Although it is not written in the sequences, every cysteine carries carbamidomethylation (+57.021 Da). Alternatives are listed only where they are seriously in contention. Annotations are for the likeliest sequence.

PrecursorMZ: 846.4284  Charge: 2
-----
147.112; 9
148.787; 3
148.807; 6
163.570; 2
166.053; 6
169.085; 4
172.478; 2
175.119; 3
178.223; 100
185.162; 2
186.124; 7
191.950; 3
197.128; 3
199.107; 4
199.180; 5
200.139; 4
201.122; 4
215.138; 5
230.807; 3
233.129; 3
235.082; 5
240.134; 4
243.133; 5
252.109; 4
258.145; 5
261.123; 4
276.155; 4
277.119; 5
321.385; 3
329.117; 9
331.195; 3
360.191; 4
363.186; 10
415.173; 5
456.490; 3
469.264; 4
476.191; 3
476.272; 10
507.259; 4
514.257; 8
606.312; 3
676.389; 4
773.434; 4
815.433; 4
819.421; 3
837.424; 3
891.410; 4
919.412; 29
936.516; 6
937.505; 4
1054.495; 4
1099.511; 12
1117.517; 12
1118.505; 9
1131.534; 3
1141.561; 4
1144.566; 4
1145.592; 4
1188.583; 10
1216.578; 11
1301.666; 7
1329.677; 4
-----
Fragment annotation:
mz,ion
919.412,b7
1117.517,b9
1099.511,b9-H2O
1216.578,b10
476.272,y4
363.186,y3
1188.583,a10
147.112,y1
514.257,b4
1301.666,a11
258.145,y2-H2O
1329.677,b11
676.389,y6
773.434,y7
276.155,y2
837.424,p-H2O++
Rank 1: RLEDEFEPTVLSEK
Confidence: 0.99
Mods: none
Calculated monoisotopic mass: 1690.8414 Da
Matched intensity: 33%
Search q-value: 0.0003
Order not shown by the fragments: R1-D4, E5-E7

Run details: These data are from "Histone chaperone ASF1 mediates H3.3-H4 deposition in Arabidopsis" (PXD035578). organism=Arabidopsis thaliana. The study asks whether the Arabidopsis histone chaperone ASF1 works with the HIRA (H3.3) or CAF-1 (H3.1) deposition pathway. Immunoprecipitation-mass spectrometry of tagged ASF1A and ASF1B from inflorescences identified interacting proteins, alongside genetic, chromatin and transcriptomic analyses of asf1 mutants. Sample conditions: strain: Col-0; method: IP-MS, 140 min gradient, Orbitrap. Enzyme: trypsin. Fragmentation technique: HCD.